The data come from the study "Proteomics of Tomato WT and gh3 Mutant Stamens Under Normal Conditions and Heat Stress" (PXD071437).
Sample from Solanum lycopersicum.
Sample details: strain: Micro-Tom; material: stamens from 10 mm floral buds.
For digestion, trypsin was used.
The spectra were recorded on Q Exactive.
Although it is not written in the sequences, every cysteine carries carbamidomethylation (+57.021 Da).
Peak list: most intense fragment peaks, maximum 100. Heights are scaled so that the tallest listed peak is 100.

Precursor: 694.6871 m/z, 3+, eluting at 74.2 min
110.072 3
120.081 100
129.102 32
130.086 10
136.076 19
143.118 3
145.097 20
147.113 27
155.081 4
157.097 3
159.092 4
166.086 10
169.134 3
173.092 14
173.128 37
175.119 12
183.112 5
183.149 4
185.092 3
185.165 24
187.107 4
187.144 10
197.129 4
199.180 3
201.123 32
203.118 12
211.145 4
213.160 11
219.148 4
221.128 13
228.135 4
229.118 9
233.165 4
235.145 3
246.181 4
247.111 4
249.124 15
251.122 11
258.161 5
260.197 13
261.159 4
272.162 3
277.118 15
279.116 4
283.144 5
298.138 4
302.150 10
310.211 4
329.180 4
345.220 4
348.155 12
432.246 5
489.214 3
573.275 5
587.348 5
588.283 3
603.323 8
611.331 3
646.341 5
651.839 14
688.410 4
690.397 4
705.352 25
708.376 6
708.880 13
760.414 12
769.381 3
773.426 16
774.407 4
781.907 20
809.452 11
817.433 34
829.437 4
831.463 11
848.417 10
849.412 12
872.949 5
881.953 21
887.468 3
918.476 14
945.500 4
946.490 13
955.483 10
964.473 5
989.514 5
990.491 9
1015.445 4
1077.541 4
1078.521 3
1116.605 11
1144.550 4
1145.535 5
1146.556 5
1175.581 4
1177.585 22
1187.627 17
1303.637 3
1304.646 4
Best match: ATFEAFIGVRDDEATAQLK
Confidence: 99%
Competing matches: none in contention
Mods: none; Molecular formula: C92H144N24O31; Theoretical neutral mass: 2081.0429 Da; Precursor mass error: -1.7 ppm; Taxon: Solanum lycopersicum; Precursor neutral mass: 2081.039 Da; Residues the ladder does not order: A1-T2, G8-V9, E13-Q17
Explained peaks: 120.081 is imm. F | 129.102 is y1-H2O | 130.086 is y1-NH3 | 145.097 is a2 | 147.113 is y1 | 155.081 is b2-H2O | 173.092 is b2 | 260.197 is y2 | 272.162 is y5-NH3++ | 302.150 is b3-H2O | 348.155 is internal FEA | 651.839 is y12++ | 708.376 is y13++ | 760.414 is y7 | 781.907 is y14++ | 817.433 is y15++ | 872.949 is y16-H2O++ | 881.953 is y16++ | 918.476 is b9-H2O | 946.490 is y17-H2O++ | 955.483 is y17++ | 990.491 is y9 | 1146.556 is y10 | 1304.646 is b12-H2O